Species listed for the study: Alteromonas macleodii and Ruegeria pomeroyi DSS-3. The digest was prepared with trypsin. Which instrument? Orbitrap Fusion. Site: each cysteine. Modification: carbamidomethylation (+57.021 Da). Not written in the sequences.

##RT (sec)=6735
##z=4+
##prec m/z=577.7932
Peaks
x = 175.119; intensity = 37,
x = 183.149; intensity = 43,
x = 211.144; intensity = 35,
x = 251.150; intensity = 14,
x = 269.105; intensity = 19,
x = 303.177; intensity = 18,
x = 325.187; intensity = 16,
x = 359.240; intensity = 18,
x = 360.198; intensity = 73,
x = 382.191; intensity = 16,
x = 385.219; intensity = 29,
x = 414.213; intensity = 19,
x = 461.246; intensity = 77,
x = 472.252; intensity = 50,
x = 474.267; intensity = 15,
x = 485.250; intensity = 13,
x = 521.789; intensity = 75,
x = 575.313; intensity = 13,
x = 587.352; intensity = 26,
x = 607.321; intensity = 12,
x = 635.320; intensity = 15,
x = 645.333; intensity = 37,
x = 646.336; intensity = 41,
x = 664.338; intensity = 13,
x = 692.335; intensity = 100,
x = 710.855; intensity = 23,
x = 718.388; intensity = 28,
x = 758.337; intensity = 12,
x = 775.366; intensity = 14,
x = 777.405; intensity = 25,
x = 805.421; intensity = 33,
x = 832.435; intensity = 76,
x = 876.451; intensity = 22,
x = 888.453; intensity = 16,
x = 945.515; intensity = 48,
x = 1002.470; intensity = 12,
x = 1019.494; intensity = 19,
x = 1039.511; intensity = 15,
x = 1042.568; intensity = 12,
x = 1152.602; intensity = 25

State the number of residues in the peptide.
21 amino acid residues.

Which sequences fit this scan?
RLDSYGLAYLHMIEGQTGGAR
Probability correct: 99%

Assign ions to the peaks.
ion	m/z
y(1)	175.119
y(3)	303.177
y(4)	360.198
y(5)	461.246
y(8)	775.366
y(9)	888.453
y(10)	1019.494
b(3)	385.219
b(4)	472.252
b(5)	635.320
b(6)	692.335
b(7)	805.421
b(8)	876.451
b(9)	1039.511
b(10)	1152.602
b(11)²⁺	645.333
b(12)²⁺	710.855
y(8)-NH3	758.337
y(10)-NH3	1002.470
a(5)	607.321
a(6)	664.338
internal LH	251.150
internal HM	269.105
internal LHM	382.191
internal YLH	414.213
internal AYLH	485.250